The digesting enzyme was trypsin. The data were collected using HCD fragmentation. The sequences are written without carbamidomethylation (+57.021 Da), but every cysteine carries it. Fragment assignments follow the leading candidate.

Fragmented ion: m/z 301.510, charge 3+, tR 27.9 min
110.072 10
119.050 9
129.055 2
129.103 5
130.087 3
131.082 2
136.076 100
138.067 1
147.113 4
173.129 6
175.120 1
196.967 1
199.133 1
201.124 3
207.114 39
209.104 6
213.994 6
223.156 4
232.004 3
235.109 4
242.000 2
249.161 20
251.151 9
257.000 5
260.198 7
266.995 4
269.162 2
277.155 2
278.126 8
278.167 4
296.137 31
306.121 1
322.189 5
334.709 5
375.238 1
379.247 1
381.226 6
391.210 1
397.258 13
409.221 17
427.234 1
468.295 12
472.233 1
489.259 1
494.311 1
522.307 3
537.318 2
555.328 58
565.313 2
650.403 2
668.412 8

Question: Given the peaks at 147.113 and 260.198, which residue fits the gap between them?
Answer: Taking the difference yields 113.085, in agreement with leucine or isoleucine (L/I), residue mass 113.084.

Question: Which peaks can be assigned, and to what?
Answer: 147.11: y1, 260.20: y2, 397.26: y3, 199.13: y3(2+), 468.30: y4, 555.33: y5, 278.17: y5(2+), 668.41: y6, 334.71: y6(2+), 235.11: b2, 129.10: y1-18, 130.09: y1-17, 379.25: y3-18, 537.32: y5-18, 269.16: y5-18(2+), 650.40: y6-18, 207.11: a2, 173.13: internal LS-28, 201.12: internal LS, 209.10: internal AH, 223.16: internal HL-28, 249.16: internal YL-28, 251.15: internal HL, 277.16: internal YL, 278.13: internal SAH-18, 296.14: internal SAH, 322.19: internal AHL, 409.22: internal LSAH, 110.07: imm H, 136.08: imm Y

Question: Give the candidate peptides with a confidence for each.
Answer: AYLSAHLK, probability 99%

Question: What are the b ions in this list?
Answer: b2.

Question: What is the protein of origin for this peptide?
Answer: Integrator complex subunit 2 (INTS2, Q9H0H0), residues 890 to 897.

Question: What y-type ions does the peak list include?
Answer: y1, y2, y3, y4, y5 and y6.

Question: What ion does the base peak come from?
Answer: The ion at m/z 136.076 is imm Y, corresponding to the immonium ion of tyrosine.